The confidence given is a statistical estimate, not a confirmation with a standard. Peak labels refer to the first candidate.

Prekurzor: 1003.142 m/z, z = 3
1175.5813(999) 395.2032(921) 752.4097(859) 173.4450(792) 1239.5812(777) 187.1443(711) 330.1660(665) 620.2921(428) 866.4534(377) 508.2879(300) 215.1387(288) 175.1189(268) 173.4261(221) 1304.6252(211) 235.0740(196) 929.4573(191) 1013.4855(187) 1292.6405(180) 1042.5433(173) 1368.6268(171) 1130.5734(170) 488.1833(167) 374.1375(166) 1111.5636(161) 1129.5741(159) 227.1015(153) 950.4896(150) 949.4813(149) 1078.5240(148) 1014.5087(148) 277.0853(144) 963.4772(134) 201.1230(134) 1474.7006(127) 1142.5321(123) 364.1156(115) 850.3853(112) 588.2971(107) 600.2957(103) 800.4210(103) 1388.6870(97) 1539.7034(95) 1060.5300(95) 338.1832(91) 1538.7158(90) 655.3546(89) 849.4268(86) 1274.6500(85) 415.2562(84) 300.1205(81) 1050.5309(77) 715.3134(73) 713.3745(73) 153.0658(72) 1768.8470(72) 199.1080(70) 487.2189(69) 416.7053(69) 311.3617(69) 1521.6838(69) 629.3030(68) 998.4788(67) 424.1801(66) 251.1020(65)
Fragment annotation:
175.1189: y1 +R
338.1832: y2 +Y
395.2032: y3 +G
508.2879: y4 +L
655.3546: y5 +F
752.4097: y6 +P
866.4534: y7 +N
1013.4855: y8 +M[+15.9949]
1142.5321: y9 +E
1239.5812: y10 +P
620.2921: y10++
1368.6268: y11 +E
215.1387: b2 +TL
330.1660: b3 +D
800.4210: b8
929.4573: b9 +E
1042.5433: b10 +L
1129.5741: b11 +S
1292.6405: b12 +Y
1768.8470: b16
849.4268: y7-NH3
1175.5813: y10-CH4SO
588.2971: y10-CH4SO++
1304.6252: y11-CH4SO
1111.5636: b11-H2O
1388.6870: b13-NH3
187.1443: a2
199.1080: EP-CO internal
201.1230: LS internal
227.1015: EP internal
235.0740: SM[+15.9949] internal
251.1020: SY internal
277.0853: M[+15.9949]E internal
364.1156: SM[+15.9949]E internal
374.1375: M[+15.9949]EP internal
488.1833: PEM[+15.9949]N internal
1130.5734: b11 M+1
Plausible peptides: {"TLDIGGDKELSYLSM[+15.9949]EPEM[+15.9949]NPFLGYR": 0.99}
Mods: oxidation on M15 and oxidation on M19; Calculated mass: 3006.3991 Da; Intensity explained: 75%; Bonds covered: 18 of 25; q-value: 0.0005; Protein: Phosphoenolpyruvate-protein phosphotransferase (ptsI, Q183J1); Location: 332-357; Taxon: Clostridioides difficile

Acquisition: Derived from Clostridioides difficile 630. The sample: strain: 630; material: cell lysate; extract: RNA-bait pull-down eluate (streptavidin beads). The sample was digested using trypsin. MS2 spectra: HCD, acquired on Orbitrap Fusion.